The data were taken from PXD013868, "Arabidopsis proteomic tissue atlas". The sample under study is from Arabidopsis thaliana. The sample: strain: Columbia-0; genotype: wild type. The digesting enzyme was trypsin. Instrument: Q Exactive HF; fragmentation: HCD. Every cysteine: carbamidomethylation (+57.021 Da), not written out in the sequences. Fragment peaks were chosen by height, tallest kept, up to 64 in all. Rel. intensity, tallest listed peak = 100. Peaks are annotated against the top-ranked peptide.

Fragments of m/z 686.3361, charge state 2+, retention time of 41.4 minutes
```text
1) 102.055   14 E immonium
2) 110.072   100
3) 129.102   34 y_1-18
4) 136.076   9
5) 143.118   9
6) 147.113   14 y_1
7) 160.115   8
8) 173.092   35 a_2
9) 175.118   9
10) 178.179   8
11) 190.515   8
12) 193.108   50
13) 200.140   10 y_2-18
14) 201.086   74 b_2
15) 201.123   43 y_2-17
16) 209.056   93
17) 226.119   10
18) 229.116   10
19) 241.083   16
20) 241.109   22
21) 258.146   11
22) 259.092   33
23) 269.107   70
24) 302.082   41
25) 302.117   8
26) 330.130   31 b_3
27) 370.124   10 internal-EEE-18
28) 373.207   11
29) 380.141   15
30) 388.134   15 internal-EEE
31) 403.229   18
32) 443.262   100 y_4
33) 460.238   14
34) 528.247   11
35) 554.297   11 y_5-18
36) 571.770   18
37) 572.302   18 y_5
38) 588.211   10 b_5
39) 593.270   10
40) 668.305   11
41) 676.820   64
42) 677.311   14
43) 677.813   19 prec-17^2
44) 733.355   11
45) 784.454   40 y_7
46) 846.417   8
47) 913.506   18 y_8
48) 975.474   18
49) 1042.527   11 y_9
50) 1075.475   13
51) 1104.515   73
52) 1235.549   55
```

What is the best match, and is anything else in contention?
AEEEEVIEPQAK
Certainty: very strong, 99%
Also possible: n/a

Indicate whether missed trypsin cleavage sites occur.
The peptide contains none.

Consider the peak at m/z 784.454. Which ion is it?
The signal at m/z 784.454 corresponds to y_7, namely the last 7 residues (VIEPQAK), charge 1+.

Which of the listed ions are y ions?
y1, y4, y5, y7, y8 and y9.

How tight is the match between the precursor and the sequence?
theoretical_mz=686.3355; error=+0.8 ppm.